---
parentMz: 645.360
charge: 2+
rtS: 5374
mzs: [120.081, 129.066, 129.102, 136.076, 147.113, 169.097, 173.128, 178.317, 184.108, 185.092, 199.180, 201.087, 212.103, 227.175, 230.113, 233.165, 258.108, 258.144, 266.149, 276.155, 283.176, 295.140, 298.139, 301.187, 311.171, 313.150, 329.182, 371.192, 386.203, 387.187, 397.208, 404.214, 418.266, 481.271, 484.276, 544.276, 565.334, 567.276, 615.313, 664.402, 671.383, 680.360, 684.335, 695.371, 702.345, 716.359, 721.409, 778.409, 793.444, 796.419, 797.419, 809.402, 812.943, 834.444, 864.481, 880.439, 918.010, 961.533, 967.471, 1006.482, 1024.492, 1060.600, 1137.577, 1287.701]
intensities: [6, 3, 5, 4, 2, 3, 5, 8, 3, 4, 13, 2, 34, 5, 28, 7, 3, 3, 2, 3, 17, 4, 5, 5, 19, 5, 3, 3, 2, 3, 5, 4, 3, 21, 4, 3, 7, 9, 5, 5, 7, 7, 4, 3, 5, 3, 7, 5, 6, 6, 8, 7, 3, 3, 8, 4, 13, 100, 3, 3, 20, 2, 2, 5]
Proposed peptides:
* GATVPAEVFASIK (99%)
Calculated mass: 1288.7027 Da; Intensity explained: 55%; Residues whose order the peaks leave open: G1-A2, A10-I12
Fragment ions:
- 147.11: y1 +K
- 418.27: y4 +ASI
- 565.33: y5 +F
- 664.40: y6 +V
- 793.44: y7 +E
- 864.48: y8 +A
- 961.53: y9 +P
- 481.27: y9++
- 1060.60: y10 +V
- 129.07: b2 +GA
- 230.11: b3 +T
- 329.18: b4 +V
- 129.10: y1-H2O
- 212.10: b3-H2O
- 311.17: b4-H2O
- 301.19: a4
- 169.10: int. PA
- 201.09: int. AE
- 298.14: int. PAE
- 397.21: int. VPAE
- 544.28: int. PAEVF
- 615.31: int. PAEVFA
- 120.08: immonium F
Looks chimeric with: LLGAEPNTLGSAELYQEK (3+), giving b2 227.18, y2 276.16, y3 404.21, b5 484.28, y4 567.28, y5 680.36, b7 695.37, b8 796.42, y6 809.40, y7 880.44, y8 967.47, y9 1024.49, y10 1137.58

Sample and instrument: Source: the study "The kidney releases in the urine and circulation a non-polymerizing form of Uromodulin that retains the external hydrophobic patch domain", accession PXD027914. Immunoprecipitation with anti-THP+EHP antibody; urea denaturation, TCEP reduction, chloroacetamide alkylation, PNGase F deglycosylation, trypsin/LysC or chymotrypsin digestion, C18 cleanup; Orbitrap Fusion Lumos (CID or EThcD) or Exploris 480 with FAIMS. The sample: organism: Homo sapiens; method: Orbitrap Fusion Lumos, trypsin digest, EThcD. The proteins underwent trypsin digestion. These are HCD spectra.